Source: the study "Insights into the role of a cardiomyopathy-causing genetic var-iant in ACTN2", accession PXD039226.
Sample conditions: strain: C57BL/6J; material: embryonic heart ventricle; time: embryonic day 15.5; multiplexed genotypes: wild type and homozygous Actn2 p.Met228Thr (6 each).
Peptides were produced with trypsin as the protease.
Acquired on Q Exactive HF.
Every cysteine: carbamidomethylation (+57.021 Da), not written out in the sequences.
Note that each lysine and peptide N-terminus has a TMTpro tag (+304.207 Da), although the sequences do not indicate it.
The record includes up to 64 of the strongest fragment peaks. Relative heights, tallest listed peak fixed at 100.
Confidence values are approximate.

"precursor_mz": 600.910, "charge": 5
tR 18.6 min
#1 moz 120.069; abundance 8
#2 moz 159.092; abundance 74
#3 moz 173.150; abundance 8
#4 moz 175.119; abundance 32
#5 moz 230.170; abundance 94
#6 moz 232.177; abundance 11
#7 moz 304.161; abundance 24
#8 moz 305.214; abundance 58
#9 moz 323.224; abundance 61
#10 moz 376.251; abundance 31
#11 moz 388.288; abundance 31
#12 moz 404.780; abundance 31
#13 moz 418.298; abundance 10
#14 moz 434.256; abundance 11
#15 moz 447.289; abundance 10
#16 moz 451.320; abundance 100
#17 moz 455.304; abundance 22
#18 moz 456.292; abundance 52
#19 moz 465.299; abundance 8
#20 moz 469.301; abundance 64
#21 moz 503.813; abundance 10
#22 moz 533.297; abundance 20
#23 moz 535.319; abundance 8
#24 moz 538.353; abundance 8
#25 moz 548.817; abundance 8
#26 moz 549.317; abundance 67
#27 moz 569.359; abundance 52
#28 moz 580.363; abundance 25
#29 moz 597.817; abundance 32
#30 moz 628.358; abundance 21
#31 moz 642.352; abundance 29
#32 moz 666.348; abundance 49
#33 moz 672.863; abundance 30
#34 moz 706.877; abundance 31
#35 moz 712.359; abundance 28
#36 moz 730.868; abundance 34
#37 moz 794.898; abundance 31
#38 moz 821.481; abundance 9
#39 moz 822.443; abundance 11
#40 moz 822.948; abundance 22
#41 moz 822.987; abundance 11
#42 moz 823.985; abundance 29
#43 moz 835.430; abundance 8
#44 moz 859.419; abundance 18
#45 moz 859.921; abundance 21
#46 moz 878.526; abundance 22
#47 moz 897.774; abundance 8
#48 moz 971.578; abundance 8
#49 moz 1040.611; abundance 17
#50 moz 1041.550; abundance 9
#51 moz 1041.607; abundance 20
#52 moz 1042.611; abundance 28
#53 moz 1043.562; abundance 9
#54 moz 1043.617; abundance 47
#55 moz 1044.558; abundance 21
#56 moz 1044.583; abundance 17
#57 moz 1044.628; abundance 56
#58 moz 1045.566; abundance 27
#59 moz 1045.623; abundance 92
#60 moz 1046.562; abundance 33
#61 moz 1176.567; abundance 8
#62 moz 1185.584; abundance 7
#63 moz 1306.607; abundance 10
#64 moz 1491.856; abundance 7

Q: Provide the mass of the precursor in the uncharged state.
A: M = (m/z − 1.00728) × 5 = 2999.514 Da.

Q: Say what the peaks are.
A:
  451.32 y1
  159.09 immonium W
  549.32 b4++
  469.30 b3++
  305.21 intact tag
  666.35 y8++
  730.87 y9++
  597.82 y7++
  404.78 b2++
  794.90 y10++
  706.88 b6++
  376.25 b1
  642.35 b5++
  580.36 y2
  859.92 y11++ 13C
  533.30 y6++
  859.42 y11++
  835.43 b8++

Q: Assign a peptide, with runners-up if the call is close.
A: AKECWEQEHEEREAEK
Assignment confidence: 99%

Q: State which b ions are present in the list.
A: b1, b2, b3, b4, b5, b6 and b8.

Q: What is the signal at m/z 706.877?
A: m/z 706.877 is assigned as b6++, that is, the first 6 residues (AKECWE), charge 2+.

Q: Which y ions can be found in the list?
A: y1, y2, y6, y7, y8, y9, y10 and y11.